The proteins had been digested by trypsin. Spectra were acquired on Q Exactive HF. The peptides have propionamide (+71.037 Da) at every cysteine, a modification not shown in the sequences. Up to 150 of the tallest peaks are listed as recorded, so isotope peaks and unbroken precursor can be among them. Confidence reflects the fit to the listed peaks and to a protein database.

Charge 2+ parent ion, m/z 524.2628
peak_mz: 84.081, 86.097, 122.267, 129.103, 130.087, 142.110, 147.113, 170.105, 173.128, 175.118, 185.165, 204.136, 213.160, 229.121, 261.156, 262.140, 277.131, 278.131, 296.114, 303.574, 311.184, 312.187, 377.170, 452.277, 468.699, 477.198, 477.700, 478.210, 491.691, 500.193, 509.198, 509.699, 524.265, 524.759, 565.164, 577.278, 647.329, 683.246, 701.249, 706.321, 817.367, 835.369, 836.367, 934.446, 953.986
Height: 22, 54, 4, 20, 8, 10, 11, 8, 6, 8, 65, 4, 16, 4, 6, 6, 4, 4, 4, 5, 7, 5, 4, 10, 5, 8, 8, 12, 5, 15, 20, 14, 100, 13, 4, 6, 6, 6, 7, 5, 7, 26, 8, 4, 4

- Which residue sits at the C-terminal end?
  K = lysine.

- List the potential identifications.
  LVEEVTDDK
Estimated probability: 99%

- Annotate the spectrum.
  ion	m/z
y1+	147.113
y2+	262.140
y3+	377.170
y4+	478.210
y5+	577.278
y6+	706.321
y7+	835.369
y8+	934.446
b2+	213.160
y1-H2O+	129.103
y1-NH3+	130.087
y7-H2O+	817.367
a2+	185.165
parent++	524.265
imm K-NH3	84.081
imm L/I	86.097
y7+ M+1	836.367